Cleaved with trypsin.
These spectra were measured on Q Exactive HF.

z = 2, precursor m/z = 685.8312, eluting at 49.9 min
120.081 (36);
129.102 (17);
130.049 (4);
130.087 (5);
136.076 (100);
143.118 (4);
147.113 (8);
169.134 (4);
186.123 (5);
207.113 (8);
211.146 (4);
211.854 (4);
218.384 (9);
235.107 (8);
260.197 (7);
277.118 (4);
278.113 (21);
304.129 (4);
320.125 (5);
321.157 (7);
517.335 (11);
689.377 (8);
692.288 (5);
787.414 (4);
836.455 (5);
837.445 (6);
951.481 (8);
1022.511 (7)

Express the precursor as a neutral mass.
The m/z less the proton mass (1.00728), all multiplied by 2, is 1369.648 Da.

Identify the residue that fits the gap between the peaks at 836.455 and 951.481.
Observed difference: 115.026. Matching residue: aspartate (D). Residue mass: 115.027.

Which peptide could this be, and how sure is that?
GGYAADFGDGSLLK (prob. 99%)

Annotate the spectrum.
immonium F: 120.08
y1-H2O: 129.10
y1-NH3: 130.09
immonium Y: 136.08
y1: 147.11
internal-YA-CO: 207.11
internal-YA: 235.11
y2: 260.20
b3: 278.11
internal-DFG: 320.13
y5: 517.34
y7: 689.38
y8: 836.46
y9: 951.48
y10: 1022.51

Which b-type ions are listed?
b3.

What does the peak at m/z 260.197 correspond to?
m/z 260.197 represents y2, namely the last 2 residues (LK), charge 1+.

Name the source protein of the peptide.
fumarate reductase (NADH) (ABL_06079, A0A117E139, Aspergillus niger), residues 196 to 209; number of other genes with the same peptide: 8.